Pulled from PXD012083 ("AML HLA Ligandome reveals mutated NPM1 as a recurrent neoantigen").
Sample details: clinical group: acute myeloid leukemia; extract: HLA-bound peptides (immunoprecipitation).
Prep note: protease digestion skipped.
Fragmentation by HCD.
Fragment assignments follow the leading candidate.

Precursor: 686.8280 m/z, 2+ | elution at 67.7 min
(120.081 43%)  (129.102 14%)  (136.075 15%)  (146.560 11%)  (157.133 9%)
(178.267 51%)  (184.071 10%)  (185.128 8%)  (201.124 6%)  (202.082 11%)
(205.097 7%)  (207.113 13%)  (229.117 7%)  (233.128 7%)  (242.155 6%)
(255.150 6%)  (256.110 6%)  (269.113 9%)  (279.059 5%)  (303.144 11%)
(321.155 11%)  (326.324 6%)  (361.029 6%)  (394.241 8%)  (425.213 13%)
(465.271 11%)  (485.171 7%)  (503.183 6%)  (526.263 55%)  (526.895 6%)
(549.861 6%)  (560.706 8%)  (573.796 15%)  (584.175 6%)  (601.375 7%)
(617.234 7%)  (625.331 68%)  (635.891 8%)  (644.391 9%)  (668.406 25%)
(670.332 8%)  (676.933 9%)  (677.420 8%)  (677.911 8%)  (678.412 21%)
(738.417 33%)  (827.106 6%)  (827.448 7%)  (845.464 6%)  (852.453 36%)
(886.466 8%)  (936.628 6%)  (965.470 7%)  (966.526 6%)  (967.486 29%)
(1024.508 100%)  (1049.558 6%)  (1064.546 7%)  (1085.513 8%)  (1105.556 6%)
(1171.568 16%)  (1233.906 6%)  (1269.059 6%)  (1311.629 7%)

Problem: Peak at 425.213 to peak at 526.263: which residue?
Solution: gap=101.050; residue=threonine (T); residue mass=101.048

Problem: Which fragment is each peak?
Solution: 120.081: imm. F; 136.075: imm. Y; 184.071: b3-18; 201.124: int. VT; 202.082: b3; 205.097: int. FG; 269.113: y2; 425.213: y3; 503.183: b6-18; 526.263: y4; 617.234: b7-18; 625.331: y5; 738.417: y6; 852.453: y7; 967.486: y8; 1024.508: y9; 1171.568: y10

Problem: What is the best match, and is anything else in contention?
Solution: GGSFGDNLVTRSY, 99%

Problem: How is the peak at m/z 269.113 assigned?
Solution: m/z 269.113 = y2; the last 2 residues (SY), charge 1+.

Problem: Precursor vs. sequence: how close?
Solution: The error is -0.3 ppm, given a calculated m/z of 686.8282.

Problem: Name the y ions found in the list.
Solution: y2, y3, y4, y5, y6, y7, y8, y9 and y10.

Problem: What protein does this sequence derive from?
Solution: Prelamin-A/C (LMNA, P02545), residues 634 to 646.